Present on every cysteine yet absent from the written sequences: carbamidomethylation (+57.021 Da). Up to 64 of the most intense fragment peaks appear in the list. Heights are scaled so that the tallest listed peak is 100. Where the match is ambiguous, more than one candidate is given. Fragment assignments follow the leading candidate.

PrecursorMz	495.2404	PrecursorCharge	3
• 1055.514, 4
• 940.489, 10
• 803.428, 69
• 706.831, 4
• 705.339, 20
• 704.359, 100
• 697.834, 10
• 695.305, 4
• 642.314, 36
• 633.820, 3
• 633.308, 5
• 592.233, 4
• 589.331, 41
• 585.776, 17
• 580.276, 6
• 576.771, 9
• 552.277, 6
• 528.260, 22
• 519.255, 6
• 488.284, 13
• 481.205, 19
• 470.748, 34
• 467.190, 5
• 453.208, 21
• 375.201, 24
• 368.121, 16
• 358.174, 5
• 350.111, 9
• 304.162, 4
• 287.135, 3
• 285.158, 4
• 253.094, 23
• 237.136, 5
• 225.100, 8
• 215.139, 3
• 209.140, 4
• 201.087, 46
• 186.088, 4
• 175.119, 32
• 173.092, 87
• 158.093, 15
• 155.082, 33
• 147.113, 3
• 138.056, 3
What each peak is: 175.119 [y1 +R], 304.162 [y2 +E], 375.201 [y3 +A], 488.284 [y4 +I], 589.331 [y5 +T], 704.359 [y6 +D], 803.428 [y7 +V], 940.489 [y8 +H], 470.748 [y8^2+], 1055.514 [y9 +D], 528.260 [y9^2+], 585.776 [y10^2+ +D], 642.314 [y11^2+ +L], 706.831 [y12^2+ +E], 201.087 [b2 +AE], 158.093 [y1-17], 287.135 [y2-17], 358.174 [y3-17], 519.255 [y9-18^2+], 576.771 [y10-18^2+], 633.308 [y11-18^2+], 697.834 [y12-18^2+], 173.092 [a2], 209.140 [internal-HV-28], 215.139 [internal-TI], 225.100 [internal-DH-28], 237.136 [internal-HV], 253.094 [internal-DH], 368.121 [internal-DDH], 453.208 [internal-HVDT], 467.190 [internal-DDHV], 481.205 [internal-LDDH]
Shortlist:
1. AELDDHVDTIAER [confident, 99%]
PTMs: none; Theoretical neutral mass: 1482.6951 Da; Precursor error: +2.9 ppm; Bond coverage: 12 of 12; From protein: Dps family protein (BruAb1_2123, Q57AB5); Position in protein: 63-75; Species: Brucella abortus; Precursor neutral mass: 1482.699 Da; Order not shown by the fragments: none

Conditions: Sample species: Brucella abortus. Recorded for this sample: strain: 104-M; material: cells. Digest: trypsin. Data were collected on Q Exactive.